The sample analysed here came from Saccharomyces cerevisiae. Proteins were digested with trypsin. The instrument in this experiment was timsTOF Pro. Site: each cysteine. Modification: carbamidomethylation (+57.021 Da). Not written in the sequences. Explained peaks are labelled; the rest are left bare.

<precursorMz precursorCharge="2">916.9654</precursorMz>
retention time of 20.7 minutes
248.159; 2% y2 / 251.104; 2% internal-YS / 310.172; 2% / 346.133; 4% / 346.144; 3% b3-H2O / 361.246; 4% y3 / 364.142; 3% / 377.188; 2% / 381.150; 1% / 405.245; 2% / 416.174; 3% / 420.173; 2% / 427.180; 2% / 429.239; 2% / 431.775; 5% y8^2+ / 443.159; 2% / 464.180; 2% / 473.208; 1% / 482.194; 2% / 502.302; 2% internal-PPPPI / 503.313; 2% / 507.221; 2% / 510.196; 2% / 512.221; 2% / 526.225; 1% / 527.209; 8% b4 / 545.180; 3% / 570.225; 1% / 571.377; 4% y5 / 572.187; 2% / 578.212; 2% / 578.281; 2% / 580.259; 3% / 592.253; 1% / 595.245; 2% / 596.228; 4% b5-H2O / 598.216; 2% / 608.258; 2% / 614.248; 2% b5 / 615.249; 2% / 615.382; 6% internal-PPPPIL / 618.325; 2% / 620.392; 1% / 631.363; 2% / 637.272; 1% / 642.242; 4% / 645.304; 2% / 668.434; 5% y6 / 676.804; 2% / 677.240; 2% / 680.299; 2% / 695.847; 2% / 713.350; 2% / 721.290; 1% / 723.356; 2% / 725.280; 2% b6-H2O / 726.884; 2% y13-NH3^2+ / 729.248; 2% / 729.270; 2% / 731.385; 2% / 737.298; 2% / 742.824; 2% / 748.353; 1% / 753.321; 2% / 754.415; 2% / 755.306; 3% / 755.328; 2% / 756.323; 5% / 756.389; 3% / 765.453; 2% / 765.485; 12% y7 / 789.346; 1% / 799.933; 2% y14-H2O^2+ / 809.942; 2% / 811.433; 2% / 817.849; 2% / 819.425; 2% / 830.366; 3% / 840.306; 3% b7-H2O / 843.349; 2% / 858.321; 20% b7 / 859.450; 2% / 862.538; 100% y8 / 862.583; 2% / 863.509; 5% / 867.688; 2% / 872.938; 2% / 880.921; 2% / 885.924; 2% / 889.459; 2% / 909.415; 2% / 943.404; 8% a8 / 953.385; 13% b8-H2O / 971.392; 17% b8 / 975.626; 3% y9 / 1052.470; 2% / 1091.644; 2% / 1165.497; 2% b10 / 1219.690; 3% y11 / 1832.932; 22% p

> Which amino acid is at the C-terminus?
Lysine, symbol K.

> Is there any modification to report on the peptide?
Negative.

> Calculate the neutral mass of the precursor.
By the relation M = (m/z − 1.00728) × 2, M is 1831.916 Da.

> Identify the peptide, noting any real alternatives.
{"ESFYSEDIPPPPILTK": "99%"}

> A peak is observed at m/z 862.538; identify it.
mz=862.538; ion=y8; description=the last 8 residues (PPPPILTK), charge 1+

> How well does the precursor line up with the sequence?
Calc. m/z 916.9695, error -4.4 ppm.

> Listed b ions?
b4, b5, b7, b8 and b10.

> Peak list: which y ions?
y2, y3, y5, y6, y7, y8, y9 and y11.